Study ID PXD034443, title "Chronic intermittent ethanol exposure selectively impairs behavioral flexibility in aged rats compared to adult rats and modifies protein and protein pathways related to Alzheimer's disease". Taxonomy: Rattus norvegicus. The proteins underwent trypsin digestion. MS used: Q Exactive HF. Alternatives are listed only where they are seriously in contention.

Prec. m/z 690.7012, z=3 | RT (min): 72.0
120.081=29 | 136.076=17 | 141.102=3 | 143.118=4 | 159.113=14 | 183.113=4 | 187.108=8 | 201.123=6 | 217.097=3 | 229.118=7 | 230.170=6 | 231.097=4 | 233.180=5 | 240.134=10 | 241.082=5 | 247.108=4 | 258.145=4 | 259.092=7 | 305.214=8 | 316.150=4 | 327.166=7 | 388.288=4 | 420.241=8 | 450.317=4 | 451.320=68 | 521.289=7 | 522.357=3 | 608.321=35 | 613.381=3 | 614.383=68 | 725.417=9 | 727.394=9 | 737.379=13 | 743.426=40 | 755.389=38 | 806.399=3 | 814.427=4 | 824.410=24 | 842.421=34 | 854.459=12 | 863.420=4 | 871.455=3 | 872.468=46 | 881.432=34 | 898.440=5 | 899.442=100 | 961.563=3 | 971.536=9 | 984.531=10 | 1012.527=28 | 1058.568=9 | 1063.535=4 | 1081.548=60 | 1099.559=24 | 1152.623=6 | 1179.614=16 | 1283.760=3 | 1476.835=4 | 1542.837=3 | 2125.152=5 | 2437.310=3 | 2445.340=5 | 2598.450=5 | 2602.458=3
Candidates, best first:
- [+304.2071]-DTSFSGLSVEEYK[+304.2071] (confident)
Chemical formula: C80[13C]14H146N16[15N]4O31; Calculated monoisotopic mass: 2069.0814 Da; Precursor error: +0.2 ppm; Intensity explained: 87%; Precursor neutral mass: 2069.082 Da; Residues the ladder does not order: none
What each peak is: 451.320 = y1 +K[+304.2071], 614.383 = y2 +Y, 743.426 = y3 +E, 872.468 = y4 +E, 971.536 = y5 +V, 1058.568 = y6 +S, 420.241 = b1 +[+304.2071]-D, 521.289 = b2 +T, 608.321 = b3 +S, 755.389 = b4 +F, 842.421 = b5 +S, 899.442 = b6 +G, 1012.527 = b7 +L, 1099.559 = b8 +S, 725.417 = y3-H2O, 854.459 = y4-H2O, 737.379 = b4-H2O, 824.410 = b5-H2O, 881.432 = b6-H2O, 1081.548 = b8-H2O, 727.394 = a4, 814.427 = a5, 984.531 = a7, 159.113 = int. SV-CO, 183.113 = int. LS-H2O, 187.108 = int. SV, 201.123 = int. LS, 229.118 = int. VE, 231.097 = int. EE-CO, 240.134 = int. SGL-H2O, 241.082 = int. EE-H2O, 258.145 = int. SGL, 259.092 = int. EE, 316.150 = int. SVE, 120.081 = F immonium, 136.076 = Y immonium, 305.214 = intact tag